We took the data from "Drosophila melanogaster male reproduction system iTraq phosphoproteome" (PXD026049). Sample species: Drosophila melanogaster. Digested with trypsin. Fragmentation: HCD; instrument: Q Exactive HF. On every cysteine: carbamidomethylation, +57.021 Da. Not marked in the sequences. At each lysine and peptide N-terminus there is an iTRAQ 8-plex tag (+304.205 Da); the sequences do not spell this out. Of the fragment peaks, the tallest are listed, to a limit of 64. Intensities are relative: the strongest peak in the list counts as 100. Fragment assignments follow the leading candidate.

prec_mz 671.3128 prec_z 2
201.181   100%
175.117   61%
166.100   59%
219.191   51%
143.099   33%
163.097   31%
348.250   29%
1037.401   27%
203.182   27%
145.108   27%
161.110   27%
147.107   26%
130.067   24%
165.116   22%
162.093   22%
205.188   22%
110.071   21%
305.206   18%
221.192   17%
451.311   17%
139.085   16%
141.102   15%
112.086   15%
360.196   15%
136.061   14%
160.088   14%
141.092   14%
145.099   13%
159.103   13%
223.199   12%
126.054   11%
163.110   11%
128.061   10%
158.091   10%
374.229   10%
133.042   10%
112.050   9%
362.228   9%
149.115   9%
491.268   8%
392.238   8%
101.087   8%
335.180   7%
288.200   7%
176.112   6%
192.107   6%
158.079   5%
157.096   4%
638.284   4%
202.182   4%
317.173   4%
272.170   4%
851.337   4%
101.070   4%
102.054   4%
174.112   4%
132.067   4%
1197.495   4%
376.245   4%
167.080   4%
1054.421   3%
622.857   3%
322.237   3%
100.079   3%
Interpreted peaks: 175.117 is y1+ +R | 288.200 is y2+ +L | 851.337 is y6+ | 362.228 is b1+ +G | 491.268 is b2+ +E | 1054.421 is b6+ | 158.091 is y1-NH3+ | 1037.401 is b6-NH3+ | 102.054 is imm. E | 112.086 is imm. R-NH3 | 133.042 is imm. C(cam)
Candidates, best first:
1) GEECCNLR: probable
Mods: only the fixed ones
Elemental formula: C45[13C]7H88N17[15N]O19S2
Theoretical neutral mass: 1340.6120 Da
Explained intensity: 16%
Cleavages seen: 4 of 7
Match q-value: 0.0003
Neutral mass: 1340.611 Da